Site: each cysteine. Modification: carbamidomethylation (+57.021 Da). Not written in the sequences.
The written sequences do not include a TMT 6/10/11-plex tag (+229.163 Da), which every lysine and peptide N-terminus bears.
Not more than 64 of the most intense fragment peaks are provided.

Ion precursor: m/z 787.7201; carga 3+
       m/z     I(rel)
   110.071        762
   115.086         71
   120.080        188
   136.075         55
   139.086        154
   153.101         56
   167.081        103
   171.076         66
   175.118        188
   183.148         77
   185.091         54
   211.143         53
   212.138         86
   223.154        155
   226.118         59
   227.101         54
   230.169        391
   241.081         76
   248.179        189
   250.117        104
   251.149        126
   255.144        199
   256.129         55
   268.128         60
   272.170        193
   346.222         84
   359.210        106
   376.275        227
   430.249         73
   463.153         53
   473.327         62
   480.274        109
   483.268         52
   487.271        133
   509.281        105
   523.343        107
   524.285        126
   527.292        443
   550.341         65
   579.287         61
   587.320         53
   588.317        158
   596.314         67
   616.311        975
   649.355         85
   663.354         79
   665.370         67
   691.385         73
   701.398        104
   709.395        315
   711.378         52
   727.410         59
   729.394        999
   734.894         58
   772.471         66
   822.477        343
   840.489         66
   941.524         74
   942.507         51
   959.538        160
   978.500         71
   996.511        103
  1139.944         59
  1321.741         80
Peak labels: 110.071: immonium H | 175.118: y1 | 183.148: int. LP-CO | 211.143: int. LP | 223.154: int. LH-CO | 230.169: intact tag | 251.149: int. LH | 255.144: y2-NH3 | 256.129: int. PGT | 272.170: y2 | 359.210: b1 | 430.249: b2 | 463.153: int. PTS[Phospho]P | 480.274: y9-H3PO4++ | 487.271: b3 | 509.281: y5-H2O | 527.292: y5 | 588.317: a4 | 596.314: y6-H3PO4 | 616.311: b4 | 701.398: a5 | 709.395: y7-H3PO4 | 711.378: b5-H2O | 729.394: b5 | 822.477: y8-H3PO4 | 959.538: y9-H3PO4 | 996.511: b8-H3PO4
Peptide call: EAGELPTS[Phospho]PLHLLS[Phospho]PGTPR
How sure: 80%
Lower-ranked matches: EAGELPT[Phospho]SPLHLLS[Phospho]PGTPR 15%
Same sequence; the site is what is uncertain.
Protein: Lethal(3)malignant brain tumor-like protein 2 (L3MBTL2, Q969R5)
Location: 60-78
Organism: Homo sapiens

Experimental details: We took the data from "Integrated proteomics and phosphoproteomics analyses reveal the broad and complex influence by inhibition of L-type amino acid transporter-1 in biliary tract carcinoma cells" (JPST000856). Sample from Homo sapiens. Sample conditions: strain: KKU-213; material: biliary tract cancer cells; extract: IMAC phosphopeptide enrichment. Protein digestion was performed with trypsin. The instrument was Q Exactive.